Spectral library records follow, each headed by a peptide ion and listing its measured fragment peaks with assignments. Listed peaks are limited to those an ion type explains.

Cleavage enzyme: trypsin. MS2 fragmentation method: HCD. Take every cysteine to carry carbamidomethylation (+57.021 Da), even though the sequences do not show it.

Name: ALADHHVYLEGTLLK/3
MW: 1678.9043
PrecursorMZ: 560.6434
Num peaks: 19
129.103 42 y(1)-H2O
130.087 29 y(1)-NH3
136.076 100 imm. Y
147.113 58 y(1)
157.134 94 a(2)
185.129 26 b(2)
260.197 19 y(2)
324.130 19 ADH internal
531.355 14 y(5)
586.838 12 y(10) 2+
645.315 24 b(6)
655.367 11 y(11) 2+
655.869 17 y(11) 2+ M+1
660.397 16 y(6)
748.399 18 y(13) 2+
748.898 22 y(13) 2+ M+1
773.479 16 y(7)
936.540 23 y(8)
1035.614 16 y(9)
Match confidence: 0.99